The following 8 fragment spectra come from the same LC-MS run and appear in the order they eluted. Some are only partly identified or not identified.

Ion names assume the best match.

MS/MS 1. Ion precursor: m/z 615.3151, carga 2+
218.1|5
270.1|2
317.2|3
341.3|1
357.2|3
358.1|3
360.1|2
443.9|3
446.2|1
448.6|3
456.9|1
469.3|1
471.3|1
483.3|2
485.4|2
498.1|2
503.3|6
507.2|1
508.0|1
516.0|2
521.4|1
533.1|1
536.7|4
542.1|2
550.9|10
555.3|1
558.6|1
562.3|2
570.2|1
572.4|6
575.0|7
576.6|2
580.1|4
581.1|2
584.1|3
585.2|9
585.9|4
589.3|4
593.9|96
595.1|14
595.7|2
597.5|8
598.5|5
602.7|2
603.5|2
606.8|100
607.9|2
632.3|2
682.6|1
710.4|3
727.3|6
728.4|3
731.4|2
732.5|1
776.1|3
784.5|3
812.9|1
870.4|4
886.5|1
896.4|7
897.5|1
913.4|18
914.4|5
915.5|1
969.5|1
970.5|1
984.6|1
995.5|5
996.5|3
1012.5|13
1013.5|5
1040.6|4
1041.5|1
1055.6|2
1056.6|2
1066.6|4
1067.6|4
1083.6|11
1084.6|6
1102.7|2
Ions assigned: 218.1 is y2+, 317.2 is y3+, 443.9 is y8++, 503.3 is y5+, 585.2 is y6-NH3+, 710.4 is b6-NH3+, 727.3 is b6+, 728.4 is b6+ isotope, 784.5 is b7+, 896.4 is b8-NH3+, 897.5 is b8-NH3+ isotope, 913.4 is b8+, 914.4 is b8+ isotope, 995.5 is b9-NH3+, 996.5 is b9-NH3+ isotope, 1012.5 is b9+, 1013.5 is b9+ isotope, 1066.6 is b10-NH3+, 1083.6 is b10+, 1084.6 is b10+ isotope
Shortlist:
1) (carb)-NGERQVGEVAK - very likely, 85%
Explained intensity: 26%; Source protein: Chaperone protein DnaK (dnaK, P17820); Position in protein: 44-54; Stretches of unproven order: N1-E3, R4-V6

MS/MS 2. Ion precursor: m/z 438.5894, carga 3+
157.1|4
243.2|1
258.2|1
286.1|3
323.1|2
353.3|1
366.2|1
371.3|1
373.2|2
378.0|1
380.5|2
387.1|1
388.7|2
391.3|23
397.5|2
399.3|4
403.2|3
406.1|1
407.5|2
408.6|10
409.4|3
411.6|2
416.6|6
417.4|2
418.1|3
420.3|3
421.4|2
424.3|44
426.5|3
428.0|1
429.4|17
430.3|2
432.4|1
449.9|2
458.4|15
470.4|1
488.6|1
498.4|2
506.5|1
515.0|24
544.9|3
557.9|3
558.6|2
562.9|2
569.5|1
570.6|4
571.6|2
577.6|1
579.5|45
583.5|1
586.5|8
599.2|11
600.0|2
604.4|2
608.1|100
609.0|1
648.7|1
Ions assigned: 157.1 is b2+, 286.1 is b3+, 399.3 is b4+, 408.6 is y7++, 418.1 is y4+, 458.4 is y8++, 515.0 is y9++, 579.5 is y10++, 599.2 is y11-H2O++ or y11-NH3++, 608.1 is y11++
Shortlist:
1) VGELVAK(carb)RAAEK - likely, 80%

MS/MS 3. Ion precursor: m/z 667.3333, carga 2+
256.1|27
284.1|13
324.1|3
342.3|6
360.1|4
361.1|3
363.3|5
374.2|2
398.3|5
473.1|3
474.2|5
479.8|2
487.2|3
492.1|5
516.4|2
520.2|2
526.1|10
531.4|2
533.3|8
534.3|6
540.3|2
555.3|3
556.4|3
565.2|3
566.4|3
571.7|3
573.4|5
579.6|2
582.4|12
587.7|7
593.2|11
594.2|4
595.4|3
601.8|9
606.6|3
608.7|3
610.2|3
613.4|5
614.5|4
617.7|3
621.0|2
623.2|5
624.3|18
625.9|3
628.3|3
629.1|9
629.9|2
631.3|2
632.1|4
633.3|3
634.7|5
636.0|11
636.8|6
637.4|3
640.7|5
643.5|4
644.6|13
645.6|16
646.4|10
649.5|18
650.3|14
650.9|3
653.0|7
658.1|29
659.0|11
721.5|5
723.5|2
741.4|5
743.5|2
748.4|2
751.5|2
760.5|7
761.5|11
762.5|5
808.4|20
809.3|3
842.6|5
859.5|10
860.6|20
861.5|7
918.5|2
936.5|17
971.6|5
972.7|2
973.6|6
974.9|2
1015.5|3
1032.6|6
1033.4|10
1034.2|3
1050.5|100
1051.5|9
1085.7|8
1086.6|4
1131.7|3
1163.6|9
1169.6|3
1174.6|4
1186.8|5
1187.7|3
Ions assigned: 256.1 is a2+, 284.1 is b2+, 363.3 is y3+, 398.3 is b3+, 474.2 is y4-H2O+, 526.1 is b4+ or y9++, 582.4 is y10++, 593.2 is y5+, 594.2 is y5+ isotope, 613.4 is b5+, 723.5 is b6-H2O+, 741.4 is b6+, 808.4 is y7+, 809.3 is y7+ isotope, 842.6 is b7+, 918.5 is y8-H2O+, 936.5 is y8+, 971.6 is b8+, 972.7 is b8+ isotope, 1033.4 is y9-NH3+, 1050.5 is y9+, 1051.5 is y9+ isotope, 1163.6 is y10+, 1169.6 is b10-H2O+
Shortlist:
1) (cam)-LLNQSQTETDK - very likely, 85%
Explained intensity: 40%; Source protein: Oligopeptide-binding protein OppA (oppA, P24141); Position in protein: 480-490; Stretches of unproven order: T9-K11

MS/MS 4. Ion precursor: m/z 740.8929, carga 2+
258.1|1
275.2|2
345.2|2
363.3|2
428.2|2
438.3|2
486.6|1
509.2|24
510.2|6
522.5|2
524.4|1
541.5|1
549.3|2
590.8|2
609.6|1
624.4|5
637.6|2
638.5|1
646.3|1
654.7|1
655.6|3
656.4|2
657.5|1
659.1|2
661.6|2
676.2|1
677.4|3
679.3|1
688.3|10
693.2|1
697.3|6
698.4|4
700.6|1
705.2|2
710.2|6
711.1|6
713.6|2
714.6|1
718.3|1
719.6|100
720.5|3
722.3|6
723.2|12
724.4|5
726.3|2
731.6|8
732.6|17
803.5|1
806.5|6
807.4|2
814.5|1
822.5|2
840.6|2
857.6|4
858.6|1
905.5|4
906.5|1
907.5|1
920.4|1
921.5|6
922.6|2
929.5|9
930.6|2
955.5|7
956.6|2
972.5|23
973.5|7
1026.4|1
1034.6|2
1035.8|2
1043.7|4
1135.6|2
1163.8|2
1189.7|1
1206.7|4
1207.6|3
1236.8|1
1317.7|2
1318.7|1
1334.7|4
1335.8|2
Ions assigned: 509.2 is y4+, 510.2 is y4+ isotope, 624.4 is y5+, 857.6 is b7+, 858.6 is b7+ isotope, 955.5 is b8-NH3+, 956.6 is b8-NH3+ isotope, 972.5 is b8+, 973.5 is b8+ isotope, 1043.7 is b9+, 1206.7 is b10+, 1207.6 is b10+ isotope, 1334.7 is b11+, 1335.8 is b11+ isotope
Shortlist:
1) (carb)-SVTKRIEDAYQK - toss-up, 40%
2) SVTK(carb)RIEDAYQK - toss-up, 40%

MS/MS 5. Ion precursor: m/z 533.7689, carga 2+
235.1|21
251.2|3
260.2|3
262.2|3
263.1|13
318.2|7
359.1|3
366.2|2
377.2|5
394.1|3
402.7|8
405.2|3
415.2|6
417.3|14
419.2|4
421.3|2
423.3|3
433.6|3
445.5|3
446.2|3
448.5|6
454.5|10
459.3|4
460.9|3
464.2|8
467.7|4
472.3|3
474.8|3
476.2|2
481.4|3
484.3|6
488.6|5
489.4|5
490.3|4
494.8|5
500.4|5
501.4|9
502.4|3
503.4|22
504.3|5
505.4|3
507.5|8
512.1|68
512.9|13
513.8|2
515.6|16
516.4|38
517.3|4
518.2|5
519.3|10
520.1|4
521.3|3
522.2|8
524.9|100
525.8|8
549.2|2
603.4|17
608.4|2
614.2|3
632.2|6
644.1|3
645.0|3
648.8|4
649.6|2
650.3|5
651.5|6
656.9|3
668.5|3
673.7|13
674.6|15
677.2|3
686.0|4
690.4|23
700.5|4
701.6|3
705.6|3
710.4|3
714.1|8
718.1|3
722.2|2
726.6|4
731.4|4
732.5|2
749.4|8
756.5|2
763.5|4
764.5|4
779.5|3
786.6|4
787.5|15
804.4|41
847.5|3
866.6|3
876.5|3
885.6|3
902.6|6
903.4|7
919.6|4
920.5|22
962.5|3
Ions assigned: 235.1 is a2+, 263.1 is b2+, 318.2 is y2+, 359.1 is b3-H2O+, 377.2 is b3+, 417.3 is y3+, 446.2 is b4-H2O+, 464.2 is b4+, 524.9 is precursor-H2O++, 603.4 is y4+, 632.2 is b5-H2O+, 650.3 is b5+, 690.4 is y5+, 731.4 is b6-H2O+, 732.5 is b6-H2O+ isotope, 749.4 is b6+, 787.5 is y6-NH3+, 804.4 is y6+, 903.4 is b7-NH3+, 920.5 is b7+
Shortlist:
1) DFNSWVK(carb)K - very likely, 90%
Explained intensity: 40%; Source protein: Quinol oxidase subunit 2 (qoxA, P34957); Position in protein: 233-240; Stretches of unproven order: D1-F2

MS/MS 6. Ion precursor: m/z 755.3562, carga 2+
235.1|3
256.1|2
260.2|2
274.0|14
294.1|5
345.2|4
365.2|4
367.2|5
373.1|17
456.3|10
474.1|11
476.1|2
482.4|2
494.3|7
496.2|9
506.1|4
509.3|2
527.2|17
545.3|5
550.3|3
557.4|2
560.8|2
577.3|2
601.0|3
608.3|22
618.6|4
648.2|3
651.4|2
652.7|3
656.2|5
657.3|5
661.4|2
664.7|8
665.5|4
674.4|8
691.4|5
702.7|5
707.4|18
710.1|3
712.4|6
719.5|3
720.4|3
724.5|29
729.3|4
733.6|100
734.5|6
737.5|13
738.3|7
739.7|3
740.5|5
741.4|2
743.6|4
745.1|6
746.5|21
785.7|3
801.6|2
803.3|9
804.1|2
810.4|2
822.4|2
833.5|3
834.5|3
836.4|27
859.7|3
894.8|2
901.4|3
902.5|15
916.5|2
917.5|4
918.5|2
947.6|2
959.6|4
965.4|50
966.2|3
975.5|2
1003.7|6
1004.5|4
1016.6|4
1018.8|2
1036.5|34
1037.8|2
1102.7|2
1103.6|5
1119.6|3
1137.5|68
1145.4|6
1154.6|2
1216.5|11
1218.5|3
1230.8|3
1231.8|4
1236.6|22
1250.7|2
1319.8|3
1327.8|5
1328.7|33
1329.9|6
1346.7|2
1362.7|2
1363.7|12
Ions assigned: 256.1 is b2-H2O+, 274.0 is b2+, 294.1 is y2+, 365.2 is y3+, 373.1 is b3+, 456.3 is b4-H2O+, 474.1 is b4+, 494.3 is y4+, 527.2 is b5-H2O+, 545.3 is b5+, 608.3 is y5+, 674.4 is b6+, 707.4 is y6+, 746.5 is precursor-H2O++, 803.3 is b7+, 804.1 is b7+ isotope, 836.4 is y7+, 902.5 is b8+, 965.4 is y8+, 966.2 is y8+ isotope, 1016.6 is b9+, 1036.5 is y9+, 1119.6 is y10-H2O+, 1137.5 is y10+, 1145.4 is b10+, 1216.5 is b11+, 1218.5 is y11-H2O+, 1236.6 is y11+, 1346.7 is b12-NH3+, 1363.7 is b12+
Shortlist:
1) (cam)-TDVTAEEVNEAFK - likely, 70%

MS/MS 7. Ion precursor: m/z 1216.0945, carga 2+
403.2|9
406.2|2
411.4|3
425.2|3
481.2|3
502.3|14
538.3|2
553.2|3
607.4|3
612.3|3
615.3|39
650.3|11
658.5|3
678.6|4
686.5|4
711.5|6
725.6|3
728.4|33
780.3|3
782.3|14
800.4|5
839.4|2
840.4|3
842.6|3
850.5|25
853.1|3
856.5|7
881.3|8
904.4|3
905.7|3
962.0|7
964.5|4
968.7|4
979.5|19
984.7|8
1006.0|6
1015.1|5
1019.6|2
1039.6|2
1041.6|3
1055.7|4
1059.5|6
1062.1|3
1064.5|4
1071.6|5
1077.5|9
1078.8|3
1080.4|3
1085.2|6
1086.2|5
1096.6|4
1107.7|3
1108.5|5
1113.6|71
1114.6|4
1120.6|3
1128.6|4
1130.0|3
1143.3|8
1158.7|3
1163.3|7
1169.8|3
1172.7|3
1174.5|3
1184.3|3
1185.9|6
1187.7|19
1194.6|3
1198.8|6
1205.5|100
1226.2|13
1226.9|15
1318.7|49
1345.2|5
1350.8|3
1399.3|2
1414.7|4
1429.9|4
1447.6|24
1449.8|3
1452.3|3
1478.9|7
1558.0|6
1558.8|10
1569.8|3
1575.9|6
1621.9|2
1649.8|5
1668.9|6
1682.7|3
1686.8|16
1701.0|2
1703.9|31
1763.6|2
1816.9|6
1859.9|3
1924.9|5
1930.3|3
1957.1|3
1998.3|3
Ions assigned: 403.2 is b3+, 406.2 is y3+, 502.3 is b4+, 615.3 is b5+, 650.3 is y5+, 728.4 is b6+, 839.4 is b7-NH3+, 850.5 is y7+, 856.5 is b7+, 979.5 is y8+, 984.7 is b8+, 1015.1 is y17++, 1096.6 is b9-NH3+, 1108.5 is y9+, 1113.6 is b9+, 1114.6 is b9+ isotope, 1187.7 is y10-H2O+, 1205.5 is y10+, 1226.9 is b10+, 1318.7 is y11+, 1447.6 is y12+, 1558.8 is y13-NH3+, 1575.9 is y13+, 1686.8 is y14-NH3+, 1703.9 is y14+, 1816.9 is y15+
Shortlist:
1) (cam)-VDMVLIQQEIPEETVDEVC(cam)K - likely, 75%

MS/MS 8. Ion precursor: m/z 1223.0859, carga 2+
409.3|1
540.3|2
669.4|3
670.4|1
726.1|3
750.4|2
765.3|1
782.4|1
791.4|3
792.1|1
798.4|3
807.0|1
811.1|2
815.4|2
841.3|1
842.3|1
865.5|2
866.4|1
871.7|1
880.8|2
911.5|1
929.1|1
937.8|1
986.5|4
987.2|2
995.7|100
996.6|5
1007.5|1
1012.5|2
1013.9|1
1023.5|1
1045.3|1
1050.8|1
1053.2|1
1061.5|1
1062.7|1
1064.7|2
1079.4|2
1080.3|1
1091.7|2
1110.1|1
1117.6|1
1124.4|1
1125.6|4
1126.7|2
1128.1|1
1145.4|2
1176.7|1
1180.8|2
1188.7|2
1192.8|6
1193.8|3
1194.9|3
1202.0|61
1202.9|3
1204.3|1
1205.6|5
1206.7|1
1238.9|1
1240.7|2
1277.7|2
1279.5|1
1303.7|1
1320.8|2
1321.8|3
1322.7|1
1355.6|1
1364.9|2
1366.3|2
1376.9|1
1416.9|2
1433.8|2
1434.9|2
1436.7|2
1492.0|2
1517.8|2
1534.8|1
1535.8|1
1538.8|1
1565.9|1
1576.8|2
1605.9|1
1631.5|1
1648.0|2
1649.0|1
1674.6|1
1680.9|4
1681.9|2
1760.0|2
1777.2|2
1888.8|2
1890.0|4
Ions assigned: 540.3 is y4+, 669.4 is y5+, 670.4 is y5+ isotope, 798.4 is y6+, 986.5 is y16-H2O++, 995.7 is y16++, 1125.6 is y9+, 1126.7 is y9+ isotope, 1188.7 is b10-NH3+, 1205.6 is b10+, 1206.7 is b10+ isotope, 1240.7 is y10+, 1517.8 is b13-NH3+
Shortlist:
1) (carb)-LALDPSMYRDDLTLEEMVYK - very likely, 85%
Explained intensity: 40%; Source protein: Protein IolH (iolH, P42418); Position in protein: 3-22; Stretches of unproven order: L1-D4, P5-D10, L12-L14, M17-K20

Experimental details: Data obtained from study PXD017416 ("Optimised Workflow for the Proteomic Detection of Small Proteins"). The analysed material came from Bacillus subtilis subsp. subtilis str. 168. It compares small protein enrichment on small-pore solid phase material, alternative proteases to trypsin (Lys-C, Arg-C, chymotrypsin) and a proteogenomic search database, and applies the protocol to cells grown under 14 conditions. Sample details: strain: 168 trp+; material: cells; extract: Lys-C digest; method: LTQ Orbitrap Elite, CID. For digestion, trypsin was used. Fragmented by CID. Fragment tolerance: 0.5 m/z.